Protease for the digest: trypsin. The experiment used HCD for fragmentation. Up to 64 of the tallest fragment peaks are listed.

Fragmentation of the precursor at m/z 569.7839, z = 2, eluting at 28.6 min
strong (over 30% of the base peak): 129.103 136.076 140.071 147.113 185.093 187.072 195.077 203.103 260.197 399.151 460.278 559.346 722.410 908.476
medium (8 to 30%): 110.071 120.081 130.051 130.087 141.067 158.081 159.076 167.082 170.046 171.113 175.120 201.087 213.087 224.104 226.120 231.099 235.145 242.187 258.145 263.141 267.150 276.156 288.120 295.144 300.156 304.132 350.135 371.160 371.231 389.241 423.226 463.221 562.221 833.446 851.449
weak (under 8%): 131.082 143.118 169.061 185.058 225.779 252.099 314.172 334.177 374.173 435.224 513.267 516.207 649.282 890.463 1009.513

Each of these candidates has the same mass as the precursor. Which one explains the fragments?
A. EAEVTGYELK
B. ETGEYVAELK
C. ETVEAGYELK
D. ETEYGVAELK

B. b and y ions that find a matching peak: 5 for A, 11 for B, 6 for C and 8 for D.

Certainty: 99%
Explained peaks: 129.103 (y1-H2O); 130.087 (y1-NH3); 131.082 (internal TG-CO); 136.076 (Y immonium); 141.067 (internal TG-H2O); 143.118 (internal VA-CO); 147.113 (y1); 159.076 (internal TG); 169.061 (internal GE-H2O); 171.113 (internal VA); 187.072 (internal GE); 201.087 (internal AE); 203.103 (a2); 213.087 (b2-H2O); 231.099 (b2); 235.145 (internal YV-CO); 242.187 (y2-H2O); 260.197 (y2); 263.141 (internal YV); 288.120 (b3); 300.156 (internal VAE); 314.172 (internal AEL); 334.177 (internal YVA); 350.135 (internal GEY); 371.231 (y3-H2O); 389.241 (y3); 399.151 (b4-H2O); 460.278 (y4); 463.221 (internal EYVA); 559.346 (y5); 562.221 (b5-H2O); 722.410 (y6); 833.446 (y7-H2O); 851.449 (y7); 890.463 (y8-H2O); 908.476 (y8); 1009.513 (y9)